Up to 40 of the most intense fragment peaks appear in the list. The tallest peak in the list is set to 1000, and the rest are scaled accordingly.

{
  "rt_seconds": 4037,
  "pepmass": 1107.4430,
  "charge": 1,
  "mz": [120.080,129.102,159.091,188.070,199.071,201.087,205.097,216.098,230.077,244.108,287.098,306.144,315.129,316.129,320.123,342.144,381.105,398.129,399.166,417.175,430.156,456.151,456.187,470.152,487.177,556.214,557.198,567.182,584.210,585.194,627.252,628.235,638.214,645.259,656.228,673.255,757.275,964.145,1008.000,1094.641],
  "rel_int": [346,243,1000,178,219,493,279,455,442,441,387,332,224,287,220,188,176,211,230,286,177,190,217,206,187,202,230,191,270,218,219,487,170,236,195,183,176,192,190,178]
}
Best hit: AENDGWETW
Probability: 0.99
Mods: none | Formula: C49H62N12O18 | Calculated mass: 1106.4305 Da | Explained intensity: 38% | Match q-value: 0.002 | Taxon: Homo sapiens | Precursor neutral mass: 1106.436 Da
Identified fragments: [(159.091, "imm. W"), (201.087, "b2"), (287.098, "internal NDG"), (306.144, "y2"), (417.175, "y3-H2O"), (205.097, "y1"), (645.259, "a6"), (315.129, "b3"), (470.152, "b5-NH3"), (656.228, "b6-NH3"), (487.177, "b5"), (673.255, "b6"), (430.156, "b4")]

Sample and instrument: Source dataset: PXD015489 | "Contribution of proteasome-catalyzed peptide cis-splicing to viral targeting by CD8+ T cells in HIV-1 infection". Species sampled: Homo sapiens. Sample conditions: strain: C8166; material: T cell line cells; treatment: uninfected; extract: HLA class I-bound peptides (W6/32 immunoprecipitation). Which protease was used? None; the peptides were measured undigested. The instrument in this experiment was Orbitrap Fusion Lumos.